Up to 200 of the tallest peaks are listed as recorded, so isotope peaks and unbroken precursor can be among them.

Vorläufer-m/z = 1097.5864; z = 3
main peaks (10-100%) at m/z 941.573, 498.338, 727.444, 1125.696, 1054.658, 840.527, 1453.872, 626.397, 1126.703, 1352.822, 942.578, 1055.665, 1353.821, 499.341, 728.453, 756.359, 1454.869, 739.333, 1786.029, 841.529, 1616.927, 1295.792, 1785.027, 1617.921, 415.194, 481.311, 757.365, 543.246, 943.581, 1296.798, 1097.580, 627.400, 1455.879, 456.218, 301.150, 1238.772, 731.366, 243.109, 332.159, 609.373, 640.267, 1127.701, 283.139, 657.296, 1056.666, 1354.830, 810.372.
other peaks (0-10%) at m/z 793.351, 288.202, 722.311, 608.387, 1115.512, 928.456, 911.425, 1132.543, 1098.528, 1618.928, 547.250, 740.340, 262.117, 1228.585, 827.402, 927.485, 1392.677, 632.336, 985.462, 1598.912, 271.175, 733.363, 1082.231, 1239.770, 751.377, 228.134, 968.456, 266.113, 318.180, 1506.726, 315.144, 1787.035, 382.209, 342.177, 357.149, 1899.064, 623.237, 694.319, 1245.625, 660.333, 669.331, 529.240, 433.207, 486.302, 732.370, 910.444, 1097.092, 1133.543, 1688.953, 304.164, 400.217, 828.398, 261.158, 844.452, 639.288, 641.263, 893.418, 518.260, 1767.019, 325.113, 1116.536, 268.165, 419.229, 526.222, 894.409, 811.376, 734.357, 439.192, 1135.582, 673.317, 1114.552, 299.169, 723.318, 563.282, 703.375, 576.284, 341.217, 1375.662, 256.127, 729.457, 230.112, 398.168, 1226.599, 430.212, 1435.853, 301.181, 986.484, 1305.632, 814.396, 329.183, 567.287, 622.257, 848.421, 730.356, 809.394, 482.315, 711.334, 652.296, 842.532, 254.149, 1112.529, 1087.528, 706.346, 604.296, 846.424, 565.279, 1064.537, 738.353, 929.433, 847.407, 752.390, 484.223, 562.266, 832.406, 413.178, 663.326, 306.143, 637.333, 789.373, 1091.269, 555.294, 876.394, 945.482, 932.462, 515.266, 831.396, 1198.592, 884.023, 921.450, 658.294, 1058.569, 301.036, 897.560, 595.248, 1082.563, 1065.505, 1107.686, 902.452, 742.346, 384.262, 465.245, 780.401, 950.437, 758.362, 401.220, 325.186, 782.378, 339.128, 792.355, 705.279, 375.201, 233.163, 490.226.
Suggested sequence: SNVNQNVATGFLFNPAYTGGLALTLTQPLLR - 98%
Modifications: none
Calculated monoisotopic mass: 3289.7459 Da
Error: -2.6 ppm
Explained intensity: 77%
Cleavages seen: 25 of 30
Source protein: Putative Outer membrane efflux protein (NITMOv2_3577, A0A0K2GGL0)
Residues: 147-177
Organism: Nitrospira moscoviensis
Precursor neutral mass: 3289.737 Da
Residues whose order the peaks leave open: S1-V3, P15-A16, P28-L29, L30-R31
Assignments:
ion	m/z
int. GGL	228.134
int. TQ	230.112
int. FL-CO	233.163
int. NQ	243.109
int. FL	261.158
int. FN	262.117
y2-NH3	271.175
b3-H2O	283.139
y2	288.202
int. GGLA	299.169
b3	301.150
int. TGF	306.143
int. GFL	318.180
int. VATG	329.183
int. PAY	332.159
int. VNQ	342.177
int. NQN	357.149
int. LFN	375.201
y3-NH3	384.262
b4-NH3	398.168
b4	415.194
int. TGFL	419.229
int. PAYT	433.207
int. NVNQ	456.218
int. GFLF	465.245
y4-NH3	481.311
y4-NH3 iso1	482.315
int. PAYTG	490.226
y4	498.338
y4 iso1	499.341
b5-NH3	526.222
b5	543.246
int. PAYTGG	547.250
y5-NH3	609.373
y5	626.397
y5 iso1	627.400
b6-H2O	639.288
b6-NH3	640.267
b6	657.296
b6 iso1	658.294
y6	727.444
y6 iso1	728.453
y6 iso2	729.457
b7-H2O	738.353
b7-NH3	739.333
b7-NH3 iso1	740.340
b7	756.359
b7 iso1	757.365
b7 iso2	758.362
b8-H2O	809.394
b8-NH3	810.372
b8-NH3 iso1	811.376
b8	827.402
b8 iso1	828.398
y7	840.527
y7 iso1	841.529
y7 iso2	842.532
y17-H2O(2+)	884.023
b9-H2O	910.444
b9-NH3	911.425
b9	928.456
y8	941.573
y8 iso1	942.578
y8 iso2	943.581
b10-NH3	968.456
b10	985.462
y9	1054.658
y9 iso1	1055.665
y9 iso2	1056.666
precursor(3+)	1097.580
y10-H2O	1107.686
b11-NH3	1115.512
y10	1125.696
y10 iso1	1126.703
y10 iso2	1127.701
b11	1132.543
b11 iso1	1133.543
b12-NH3	1228.585
y11	1238.772
y11 iso1	1239.770
b12	1245.625
y12	1295.792
y12 iso1	1296.798
y13	1352.822
y13 iso1	1353.821
y13 iso2	1354.830
b13-NH3	1375.662
b13	1392.677
y14-H2O	1435.853
y14	1453.872
y14 iso1	1454.869
y14 iso2	1455.879
b14	1506.726
y15-H2O	1598.912
y15	1616.927
y15 iso1	1617.921
y15 iso2	1618.928
y17-H2O	1767.019
y17	1785.027
y17 iso1	1786.029
y17 iso2	1787.035
y18	1899.064

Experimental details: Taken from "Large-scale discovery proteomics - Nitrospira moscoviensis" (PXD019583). Source species: Nitrospira moscoviensis. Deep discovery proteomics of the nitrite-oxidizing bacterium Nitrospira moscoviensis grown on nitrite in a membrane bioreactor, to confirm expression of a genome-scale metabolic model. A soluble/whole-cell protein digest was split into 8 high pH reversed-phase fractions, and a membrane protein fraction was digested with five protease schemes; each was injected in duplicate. Sample details: run type: fraction series; strain: M-1; genome: NZ_CP011801.1; material: cells; medium: NOB mineral salts medium with nitrite; setting: membrane bioreactor, steady state; extract: soluble protein fraction, high pH reversed-phase fractionated; fraction: high pH fraction 8. Enzyme used for proteolysis: trypsin. Measurements were performed with Q Exactive as the instrument.